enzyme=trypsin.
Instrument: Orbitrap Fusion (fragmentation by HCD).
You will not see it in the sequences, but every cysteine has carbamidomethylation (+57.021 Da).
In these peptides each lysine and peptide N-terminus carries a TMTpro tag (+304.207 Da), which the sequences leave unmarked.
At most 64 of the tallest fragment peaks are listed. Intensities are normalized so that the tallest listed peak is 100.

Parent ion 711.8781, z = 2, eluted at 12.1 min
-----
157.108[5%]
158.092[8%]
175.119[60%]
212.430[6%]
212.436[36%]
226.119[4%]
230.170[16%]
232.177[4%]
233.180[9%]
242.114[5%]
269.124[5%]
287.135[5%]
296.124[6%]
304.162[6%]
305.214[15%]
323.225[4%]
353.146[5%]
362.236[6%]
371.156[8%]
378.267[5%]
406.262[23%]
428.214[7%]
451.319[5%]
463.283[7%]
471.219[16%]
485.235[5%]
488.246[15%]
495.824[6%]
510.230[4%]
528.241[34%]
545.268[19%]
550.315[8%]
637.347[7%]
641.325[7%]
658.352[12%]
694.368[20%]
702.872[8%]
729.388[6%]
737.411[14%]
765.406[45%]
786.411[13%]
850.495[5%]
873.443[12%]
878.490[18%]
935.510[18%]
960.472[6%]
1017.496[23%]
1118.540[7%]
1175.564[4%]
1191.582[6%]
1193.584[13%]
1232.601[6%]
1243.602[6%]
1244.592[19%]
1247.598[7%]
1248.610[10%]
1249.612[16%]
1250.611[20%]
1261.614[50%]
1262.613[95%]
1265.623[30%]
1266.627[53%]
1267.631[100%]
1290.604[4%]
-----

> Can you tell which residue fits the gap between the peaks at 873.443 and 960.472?
The two peaks differ by 87.029; this matches serine (S), residue mass 87.032.

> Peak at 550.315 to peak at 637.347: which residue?
Observed 87.032, residue mass 87.032, matched to serine (S).

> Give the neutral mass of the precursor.
1421.742 Da, found by subtracting 1.00728 from the m/z and multiplying the difference by 2.

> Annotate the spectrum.
175.119 y1; 304.162 y2; 488.246 y4; 545.268 y5; 658.352 y6; 729.388 y7; 786.411 y8; 873.443 y9; 960.472 y10; 1017.496 y11; 406.262 b1; 463.283 b2; 550.315 b3; 637.347 b4; 694.368 b5; 765.406 b6; 878.490 b7; 935.510 b8; 157.108 y1-H2O; 158.092 y1-NH3; 287.135 y2-NH3; 471.219 y4-NH3; 528.241 y5-NH3; 641.325 y6-NH3; 378.267 a1; 737.411 a6; 850.495 a7; 702.872 prec-H2O^2; 242.114 GPS internal; 371.156 GPSE internal; 305.214 intact tag

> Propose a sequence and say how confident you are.
TGSSGALGPSER (99%)

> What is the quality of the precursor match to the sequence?
Compared with the calculated m/z (711.8790), the error amounts to -1.3 ppm.

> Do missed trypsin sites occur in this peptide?
None.

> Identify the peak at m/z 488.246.
At m/z 488.246: y4, corresponding to the last 4 residues (PSER), charge 1+.